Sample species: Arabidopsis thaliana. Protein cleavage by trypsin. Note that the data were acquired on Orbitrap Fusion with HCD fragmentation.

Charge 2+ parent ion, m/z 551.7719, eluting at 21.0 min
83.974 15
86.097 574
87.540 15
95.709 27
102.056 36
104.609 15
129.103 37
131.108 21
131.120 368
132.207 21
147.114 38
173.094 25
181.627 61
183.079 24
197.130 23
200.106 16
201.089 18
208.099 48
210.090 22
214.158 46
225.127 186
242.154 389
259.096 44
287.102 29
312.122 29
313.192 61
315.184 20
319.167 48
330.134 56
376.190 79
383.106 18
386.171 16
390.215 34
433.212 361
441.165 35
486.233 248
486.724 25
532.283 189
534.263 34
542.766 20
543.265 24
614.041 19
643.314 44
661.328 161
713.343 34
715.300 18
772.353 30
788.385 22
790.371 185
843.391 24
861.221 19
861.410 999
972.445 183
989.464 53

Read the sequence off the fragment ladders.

The precursor at m/z 551.7719, charge 2+, has a neutral mass of 1101.529 Da.

y-ion ladder, read starting at the C-terminus, from H2O plus a proton (19.018):
y1 147.114: +128.096 = K
y3 319.167: +172.053 = a gap that could be D + G
y4 376.190: +57.023 = G
y5 433.212: +57.022 = G
y6 532.283: +99.071 = V
y7 661.328: +129.045 = E
y8 790.371: +129.043 = E
y9 861.410: +71.039 = A
y10 989.464: +128.054 = Q
Step from the last y ion to MH+: 113.07 = L/I

Beginning at a proton (1.007), read the b ions from the N-terminus:
b2 242.154: +241.147 = a gap that could be L/I + Q
b3 313.192: +71.038 = A

Sequence with mass gaps: LQAEEVGG[172.053 Da]K. L is written for L/I.

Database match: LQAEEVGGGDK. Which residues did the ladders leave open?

172.053 Da is GD, whose residues add up to 172.048.
The whole peptide comes to 1101.530 Da, against 1101.529 measured.

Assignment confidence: very strong
Matched peaks: y1 = 147.114, y3 = 319.167, y4 = 376.190, y5 = 433.212, y6 = 532.283, y7 = 661.328, y8 = 790.371, y9 = 861.410, y10 = 989.464, b2 = 242.154, b3 = 313.192, y1-H2O = 129.103, y7-H2O = 643.314, y8-H2O = 772.353, y9-H2O = 843.391, y10-NH3 = 972.445, y10-H2O++ = 486.233, y10-NH3++ = 486.724, b2-NH3 = 225.127, a2 = 214.158, parent-NH3++ = 543.265, int. AE-CO = 173.094, int. AE-H2O = 183.079, int. QA = 200.106, int. AE = 201.089, int. EE = 259.096, int. GGGD = 287.102, int. AEE-H2O = 312.122, int. AEE = 330.134, immonium L/I = 86.097, immonium E = 102.056